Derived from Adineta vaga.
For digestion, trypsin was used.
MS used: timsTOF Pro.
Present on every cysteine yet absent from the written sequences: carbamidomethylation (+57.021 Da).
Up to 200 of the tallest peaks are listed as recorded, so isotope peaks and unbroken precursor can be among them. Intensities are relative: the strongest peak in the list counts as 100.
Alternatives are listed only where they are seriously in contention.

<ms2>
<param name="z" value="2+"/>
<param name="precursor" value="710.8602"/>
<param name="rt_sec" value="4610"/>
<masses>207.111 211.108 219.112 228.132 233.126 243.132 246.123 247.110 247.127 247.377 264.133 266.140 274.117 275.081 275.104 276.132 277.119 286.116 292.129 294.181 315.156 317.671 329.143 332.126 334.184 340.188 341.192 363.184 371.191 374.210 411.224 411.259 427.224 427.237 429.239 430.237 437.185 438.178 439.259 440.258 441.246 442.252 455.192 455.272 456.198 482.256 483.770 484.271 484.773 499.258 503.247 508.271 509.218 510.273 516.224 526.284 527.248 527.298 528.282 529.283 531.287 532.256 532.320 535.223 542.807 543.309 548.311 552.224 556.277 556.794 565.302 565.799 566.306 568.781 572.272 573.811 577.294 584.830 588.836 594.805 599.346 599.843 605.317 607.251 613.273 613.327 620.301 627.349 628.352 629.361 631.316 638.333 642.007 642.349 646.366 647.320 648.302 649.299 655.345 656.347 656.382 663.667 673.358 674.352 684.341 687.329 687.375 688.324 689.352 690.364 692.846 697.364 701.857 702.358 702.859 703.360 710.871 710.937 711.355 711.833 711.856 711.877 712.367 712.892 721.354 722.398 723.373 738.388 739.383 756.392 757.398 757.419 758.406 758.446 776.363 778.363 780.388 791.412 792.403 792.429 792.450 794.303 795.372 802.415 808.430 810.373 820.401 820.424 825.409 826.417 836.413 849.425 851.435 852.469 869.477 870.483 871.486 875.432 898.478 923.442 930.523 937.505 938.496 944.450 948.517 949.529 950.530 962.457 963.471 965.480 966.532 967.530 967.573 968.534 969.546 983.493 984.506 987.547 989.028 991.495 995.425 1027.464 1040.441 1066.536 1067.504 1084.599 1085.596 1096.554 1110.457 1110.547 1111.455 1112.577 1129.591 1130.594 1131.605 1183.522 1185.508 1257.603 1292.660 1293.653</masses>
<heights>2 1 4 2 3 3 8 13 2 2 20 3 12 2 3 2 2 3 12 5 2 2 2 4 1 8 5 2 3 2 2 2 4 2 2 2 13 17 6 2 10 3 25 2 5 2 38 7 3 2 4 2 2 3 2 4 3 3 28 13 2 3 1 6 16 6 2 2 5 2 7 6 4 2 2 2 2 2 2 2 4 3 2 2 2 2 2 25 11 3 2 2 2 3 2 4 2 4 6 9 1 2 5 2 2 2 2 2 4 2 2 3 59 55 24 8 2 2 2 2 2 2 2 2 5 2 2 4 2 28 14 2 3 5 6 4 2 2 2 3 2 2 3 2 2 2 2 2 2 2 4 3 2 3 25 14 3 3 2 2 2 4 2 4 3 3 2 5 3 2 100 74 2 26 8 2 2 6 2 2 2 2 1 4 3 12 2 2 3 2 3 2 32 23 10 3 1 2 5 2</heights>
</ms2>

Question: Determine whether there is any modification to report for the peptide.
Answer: Modifications to report: none.

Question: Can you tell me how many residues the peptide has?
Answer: Its length is 11 residues.

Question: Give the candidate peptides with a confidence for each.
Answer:
#1 QYYPLEVSFFK	0.99

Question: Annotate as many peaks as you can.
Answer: y8 = 966.532; y8 isotope = 967.530; p-H2O++ = 701.857; p-H2O++ isotope = 702.358; y8++ = 483.770; y9 = 1129.591; y4 = 528.282; y6 = 756.392; y8 2nd isotope = 968.534; y7 = 869.477; y5 = 627.349; b3 = 455.192; p-H2O++ 2nd isotope = 702.859; y9 isotope = 1130.594; a2 = 264.133; y6 isotope = 757.398; y7 isotope = 870.483; b3-H2O = 437.185; y4 isotope = 529.283; b2 = 292.129; b2-H2O = 274.117; y5 isotope = 628.352; y3 = 441.246; y9 2nd isotope = 1131.605; p-H2O++ 3rd isotope = 703.360; int. PLE = 340.188; y8++ isotope = 484.271; y9++ = 565.302; b4-NH3 = 535.223; y9++ isotope = 565.799; b6-H2O = 776.363; int. PLEV = 439.259; b8-H2O = 962.457; b3 isotope = 456.198; int. PLEVSF = 673.358; y10 = 1292.660; y2 = 294.181; y6-H2O = 738.388; int. PLEVS = 526.284; y9++ 2nd isotope = 566.306; b5-H2O = 647.320; int. YPLE = 503.247; y7 2nd isotope = 871.486; y8-H2O = 948.517; y6 2nd isotope = 758.406; b2-NH3 = 275.104; y8++ 2nd isotope = 484.773; int. LE = 243.132; y3 isotope = 442.252; b7-H2O = 875.432; y4-H2O = 510.273; y10 isotope = 1293.653; int. PLEV isotope = 440.258; y9-NH3 = 1112.577; b5-NH3 = 648.302; int. YPL = 374.210